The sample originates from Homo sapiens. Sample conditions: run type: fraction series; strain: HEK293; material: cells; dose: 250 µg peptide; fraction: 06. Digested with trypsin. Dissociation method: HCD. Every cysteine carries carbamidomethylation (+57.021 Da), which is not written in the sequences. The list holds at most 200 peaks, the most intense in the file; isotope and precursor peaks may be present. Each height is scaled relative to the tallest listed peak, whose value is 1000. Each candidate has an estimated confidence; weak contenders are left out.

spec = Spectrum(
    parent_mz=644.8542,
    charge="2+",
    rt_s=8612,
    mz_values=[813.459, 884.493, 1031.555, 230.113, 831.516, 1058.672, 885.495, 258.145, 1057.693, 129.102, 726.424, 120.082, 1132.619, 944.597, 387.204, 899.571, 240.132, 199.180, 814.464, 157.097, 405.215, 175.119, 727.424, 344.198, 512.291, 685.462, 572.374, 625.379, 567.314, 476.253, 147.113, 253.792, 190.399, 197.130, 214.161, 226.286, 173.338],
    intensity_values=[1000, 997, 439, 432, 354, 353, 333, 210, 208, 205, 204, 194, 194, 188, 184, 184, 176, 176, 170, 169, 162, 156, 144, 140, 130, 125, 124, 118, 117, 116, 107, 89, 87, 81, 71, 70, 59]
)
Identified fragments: y1 175.119, y4 512.291, y5 625.379, y6 726.424, y7 813.459, y8 884.493, y9 1031.555, y10 1132.619, b1 157.097, b2 258.145, b3 405.215, b4 476.253, b2-H2O 240.132, b3-H2O 387.204, a1 129.102, F immonium 120.082, y6 isotope 727.424, y7 isotope 814.464, y8 isotope 885.495
ID: [Carbamyl]-LTFASTLSHLR
ID confidence: near certain, 99%
PTMs: carbamylation on the N-terminus; Calculated mass: 1287.6935 Da; Precursor mass error: +0.2 ppm; Intensity explained: 64%; Bonds covered: 8 of 10; Taxon: Homo sapiens; Observed mass: 1287.694 Da